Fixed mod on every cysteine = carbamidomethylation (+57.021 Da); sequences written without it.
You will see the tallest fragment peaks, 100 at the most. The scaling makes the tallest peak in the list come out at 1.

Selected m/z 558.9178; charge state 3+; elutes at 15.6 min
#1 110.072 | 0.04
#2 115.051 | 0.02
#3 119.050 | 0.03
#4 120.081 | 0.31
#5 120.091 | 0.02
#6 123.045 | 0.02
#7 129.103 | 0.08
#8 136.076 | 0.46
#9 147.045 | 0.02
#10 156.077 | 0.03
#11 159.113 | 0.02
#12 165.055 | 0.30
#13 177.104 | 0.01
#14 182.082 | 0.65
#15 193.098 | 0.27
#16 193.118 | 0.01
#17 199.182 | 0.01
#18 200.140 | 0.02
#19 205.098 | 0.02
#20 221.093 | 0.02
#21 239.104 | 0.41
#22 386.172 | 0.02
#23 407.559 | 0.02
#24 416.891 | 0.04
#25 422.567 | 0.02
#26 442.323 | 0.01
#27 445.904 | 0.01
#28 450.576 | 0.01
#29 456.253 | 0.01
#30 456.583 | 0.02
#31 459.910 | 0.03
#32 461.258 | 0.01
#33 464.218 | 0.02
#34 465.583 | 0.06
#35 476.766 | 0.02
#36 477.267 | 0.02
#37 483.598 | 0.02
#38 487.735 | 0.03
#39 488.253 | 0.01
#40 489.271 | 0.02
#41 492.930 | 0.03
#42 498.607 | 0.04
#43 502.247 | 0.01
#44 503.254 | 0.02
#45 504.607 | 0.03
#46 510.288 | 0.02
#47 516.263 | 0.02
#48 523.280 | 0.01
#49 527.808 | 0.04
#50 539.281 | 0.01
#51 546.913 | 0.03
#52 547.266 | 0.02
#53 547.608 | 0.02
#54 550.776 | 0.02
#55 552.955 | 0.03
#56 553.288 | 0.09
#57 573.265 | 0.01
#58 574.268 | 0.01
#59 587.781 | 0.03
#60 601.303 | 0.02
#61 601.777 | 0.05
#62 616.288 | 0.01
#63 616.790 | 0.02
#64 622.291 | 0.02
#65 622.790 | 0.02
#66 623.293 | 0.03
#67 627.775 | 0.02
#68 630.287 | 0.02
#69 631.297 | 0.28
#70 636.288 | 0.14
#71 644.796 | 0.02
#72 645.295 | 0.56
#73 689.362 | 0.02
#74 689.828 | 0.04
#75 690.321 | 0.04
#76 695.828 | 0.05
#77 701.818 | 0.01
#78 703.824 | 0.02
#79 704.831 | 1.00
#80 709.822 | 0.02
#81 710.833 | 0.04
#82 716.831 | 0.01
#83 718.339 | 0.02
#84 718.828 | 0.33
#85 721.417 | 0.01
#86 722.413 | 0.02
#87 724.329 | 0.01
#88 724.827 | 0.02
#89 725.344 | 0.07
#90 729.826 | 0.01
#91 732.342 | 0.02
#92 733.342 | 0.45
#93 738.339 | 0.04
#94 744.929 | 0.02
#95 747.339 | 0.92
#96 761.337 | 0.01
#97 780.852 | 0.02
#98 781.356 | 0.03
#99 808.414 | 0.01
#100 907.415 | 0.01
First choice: GGGSSRVCGRGGGGSFGY
P(correct): 0.99
Modified residues: only the fixed ones
Calculated monoisotopic mass: 1673.7329 Da
Bond coverage: 9 of 17
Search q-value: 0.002
Protein's organism: Homo sapiens
Observed mass: 1673.732 Da
Residues whose order the peaks leave open: G3-V7, G9-R10
Interpreted peaks: b2 (115.051), F immonium (120.081), Y immonium (136.076), int FG-CO (177.104), y1 (182.082), int FG (205.098), y2-H2O (221.093), y2 (239.104), y3 (386.172), b10++ (487.735), b13++ (573.265), b7 (601.303), b14++ (601.777), b15-H2O++ (636.288), b15++ (645.295), b16-H2O++ (709.822), b16++ (718.828), a8 (733.342), b17-H2O++ (738.339), b17++ (747.339), b8 (761.337), y16++ (780.852), y16++ isotope (781.356)

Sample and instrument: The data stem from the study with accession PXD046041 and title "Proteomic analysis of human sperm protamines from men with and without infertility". The sample under study is from Homo sapiens. Sample conditions: material: sperm; extract: acid-extracted protamines, gel bands of protamine 1 and 2. Peptides were produced with chymotrypsin as the protease. Instrument | Orbitrap Fusion Lumos.